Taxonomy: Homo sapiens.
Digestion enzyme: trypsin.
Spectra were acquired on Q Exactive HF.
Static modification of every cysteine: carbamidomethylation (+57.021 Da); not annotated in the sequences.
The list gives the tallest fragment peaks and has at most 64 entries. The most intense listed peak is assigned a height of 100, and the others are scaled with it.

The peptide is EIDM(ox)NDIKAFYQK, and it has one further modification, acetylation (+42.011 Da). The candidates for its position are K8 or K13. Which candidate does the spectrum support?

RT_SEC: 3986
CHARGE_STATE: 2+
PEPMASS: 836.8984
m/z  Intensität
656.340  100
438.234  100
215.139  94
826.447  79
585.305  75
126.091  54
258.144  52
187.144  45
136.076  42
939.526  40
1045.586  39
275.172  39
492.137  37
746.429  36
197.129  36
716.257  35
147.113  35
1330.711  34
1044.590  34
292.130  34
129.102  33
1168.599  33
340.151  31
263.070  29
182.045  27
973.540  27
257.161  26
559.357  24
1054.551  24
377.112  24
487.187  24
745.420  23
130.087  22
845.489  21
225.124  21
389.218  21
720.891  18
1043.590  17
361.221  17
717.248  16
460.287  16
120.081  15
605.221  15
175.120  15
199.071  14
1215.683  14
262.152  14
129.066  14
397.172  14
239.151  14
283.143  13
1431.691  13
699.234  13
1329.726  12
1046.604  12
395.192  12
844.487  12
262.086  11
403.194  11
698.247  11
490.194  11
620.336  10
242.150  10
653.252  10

y3 at 438.234, y4 at 585.305 and y5 at 656.340 can be explained by K8 but not by K13. The modification is placed on K8, which gives EIDM(ox)NDIK(ac)AFYQK.

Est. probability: 0.99
Annotation: y5 = 656.340, y3 = 438.234, a2 = 215.139, y6 = 826.447, y4 = 585.305, imm. K(ac)-NH3 = 126.091, y2-NH3 = 258.144, imm. Y = 136.076, y7 = 939.526, y2 = 275.172, int. DM(ox)ND = 492.137, b6-H2O = 716.257, y1 = 147.113, int. YQ = 292.130, y1-H2O = 129.102, y9 = 1168.599, b3-H2O = 340.151, int. DM(ox) = 263.070, y2-H2O = 257.161, y8 = 1054.551, int. DM(ox)N = 377.112, b4-H2O = 487.187, y1-NH3 = 130.087, b2-H2O = 225.124, int. K(ac)AF = 389.218, imm. F = 120.081, int. M(ox)N = 262.086, int. IDM(ox)N = 490.194, int. K(ac)A = 242.150